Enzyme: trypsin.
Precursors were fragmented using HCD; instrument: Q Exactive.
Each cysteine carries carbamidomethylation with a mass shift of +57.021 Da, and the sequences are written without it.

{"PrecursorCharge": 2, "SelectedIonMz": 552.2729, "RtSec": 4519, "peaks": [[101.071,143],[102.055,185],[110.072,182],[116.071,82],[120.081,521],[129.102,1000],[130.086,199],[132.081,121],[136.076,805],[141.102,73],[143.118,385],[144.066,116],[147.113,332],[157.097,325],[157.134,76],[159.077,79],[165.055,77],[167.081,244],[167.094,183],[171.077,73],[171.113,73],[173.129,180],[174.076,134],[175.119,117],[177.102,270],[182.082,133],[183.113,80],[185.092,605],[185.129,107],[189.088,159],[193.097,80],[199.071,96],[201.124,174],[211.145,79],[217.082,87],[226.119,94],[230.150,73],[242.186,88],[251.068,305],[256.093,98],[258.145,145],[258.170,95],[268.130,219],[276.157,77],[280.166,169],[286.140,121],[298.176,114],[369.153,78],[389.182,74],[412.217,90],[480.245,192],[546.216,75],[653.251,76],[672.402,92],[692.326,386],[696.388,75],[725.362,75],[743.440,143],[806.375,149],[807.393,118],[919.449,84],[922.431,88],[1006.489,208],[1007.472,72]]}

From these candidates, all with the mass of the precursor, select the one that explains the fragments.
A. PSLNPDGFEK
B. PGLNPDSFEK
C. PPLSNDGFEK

Answer: A (PSLNPDGFEK).

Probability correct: 99%
Peak annotations:
| m/z | ion |
|---|---|
| 147.113 | y1 |
| 276.157 | y2 |
| 480.245 | y4 |
| 692.326 | y6 |
| 806.375 | y7 |
| 919.449 | y8 |
| 1006.489 | y9 |
| 185.092 | b2 |
| 298.176 | b3 |
| 412.217 | b4 |
| 129.102 | y1-H2O |
| 130.086 | y1-NH3 |
| 258.145 | y2-H2O |
| 167.081 | b2-H2O |
| 280.166 | b3-H2O |
| 157.097 | a2 |
| 546.216 | internal-PDGFE |
| 102.055 | Imm-E |
| 120.081 | Imm-F |